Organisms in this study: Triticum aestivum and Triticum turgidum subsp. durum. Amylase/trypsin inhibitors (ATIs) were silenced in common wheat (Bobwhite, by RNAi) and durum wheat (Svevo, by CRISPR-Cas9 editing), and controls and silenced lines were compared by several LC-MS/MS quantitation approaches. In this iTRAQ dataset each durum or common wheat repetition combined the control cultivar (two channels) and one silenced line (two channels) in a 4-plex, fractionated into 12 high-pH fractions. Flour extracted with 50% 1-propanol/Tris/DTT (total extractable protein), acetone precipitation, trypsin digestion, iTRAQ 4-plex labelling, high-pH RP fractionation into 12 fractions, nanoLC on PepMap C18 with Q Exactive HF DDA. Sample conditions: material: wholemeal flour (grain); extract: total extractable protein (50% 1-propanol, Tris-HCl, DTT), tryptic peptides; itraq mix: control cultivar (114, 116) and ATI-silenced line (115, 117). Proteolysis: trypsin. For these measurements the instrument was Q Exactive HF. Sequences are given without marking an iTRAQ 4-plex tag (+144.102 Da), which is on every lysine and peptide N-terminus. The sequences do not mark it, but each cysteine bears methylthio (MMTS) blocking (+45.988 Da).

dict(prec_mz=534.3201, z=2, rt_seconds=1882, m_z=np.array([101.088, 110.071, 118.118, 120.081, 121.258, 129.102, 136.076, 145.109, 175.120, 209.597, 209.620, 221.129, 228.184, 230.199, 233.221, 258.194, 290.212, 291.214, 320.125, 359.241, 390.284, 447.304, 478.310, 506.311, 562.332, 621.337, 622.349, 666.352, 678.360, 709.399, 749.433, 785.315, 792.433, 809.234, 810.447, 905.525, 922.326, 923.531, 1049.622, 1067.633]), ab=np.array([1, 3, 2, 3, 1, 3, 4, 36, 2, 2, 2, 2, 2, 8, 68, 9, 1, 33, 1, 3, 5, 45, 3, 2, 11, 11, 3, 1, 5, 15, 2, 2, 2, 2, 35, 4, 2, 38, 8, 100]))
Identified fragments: 120.081 [imm F]; 145.109 [tag ion]; 230.199 [a1]; 258.194 [b1]; 291.214 [y1]; 320.125 [internal FDG]; 359.241 [b2]; 390.284 [y2]; 447.304 [y3]; 478.310 [a3]; 506.311 [b3]; 562.332 [y4]; 621.337 [b4]; 678.360 [b5]; 709.399 [y5]; 792.433 [y6-18]; 810.447 [y6]; 1067.633 [p]
Putative peptide: LTFDGVK 0.99
Modifications: only the fixed ones; Mass error: -0.9 ppm; Intensity explained: 68%; Bond coverage: 6 of 6; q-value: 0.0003; Stretches of unproven order: none